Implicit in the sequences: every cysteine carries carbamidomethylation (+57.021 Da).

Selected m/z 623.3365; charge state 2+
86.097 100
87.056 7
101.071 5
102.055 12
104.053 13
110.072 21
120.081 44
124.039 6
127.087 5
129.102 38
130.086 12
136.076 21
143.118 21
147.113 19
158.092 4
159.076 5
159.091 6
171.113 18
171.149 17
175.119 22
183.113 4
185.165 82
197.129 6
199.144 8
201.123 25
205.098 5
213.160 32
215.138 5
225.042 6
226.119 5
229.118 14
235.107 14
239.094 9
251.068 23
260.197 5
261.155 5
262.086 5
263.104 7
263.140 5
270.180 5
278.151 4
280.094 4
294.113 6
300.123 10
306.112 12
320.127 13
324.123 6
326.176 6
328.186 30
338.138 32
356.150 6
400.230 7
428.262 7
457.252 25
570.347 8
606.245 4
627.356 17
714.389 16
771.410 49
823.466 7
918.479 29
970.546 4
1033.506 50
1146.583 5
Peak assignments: [(175.12, "y1"), (400.23, "y4"), (457.25, "y5"), (627.36, "y7"), (714.39, "y8"), (771.41, "y9"), (918.48, "y10"), (1033.51, "y11"), (1146.58, "y12"), (213.16, "b2"), (328.19, "b3"), (158.09, "y1-NH3"), (185.17, "a2"), (143.12, "internal GL-CO"), (171.11, "internal GL"), (201.12, "internal LD-CO"), (205.10, "internal FG"), (226.12, "internal GPA"), (229.12, "internal LD"), (235.11, "internal DF-CO"), (263.10, "internal DF"), (320.13, "internal DFG"), (86.10, "Imm-L/I"), (120.08, "Imm-F")]
Suggested sequence: VLDFGSGLGGPAR - 99%
Formula: C55H88N16O17; Monoisotopic mass: 1244.6513 Da; Precursor mass error: +5.7 ppm; Bond coverage: 9 of 12; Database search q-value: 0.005; Measured neutral mass: 1244.658 Da; Order taken from the database: G7-L8, G10-A12

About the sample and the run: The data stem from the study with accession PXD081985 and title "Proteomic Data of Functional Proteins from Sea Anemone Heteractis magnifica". Sample conditions: organism: Heteractis magnifica; material: tentacle tissue. The proteins underwent trypsin digestion. How were the spectra acquired? On Q Exactive, using HCD.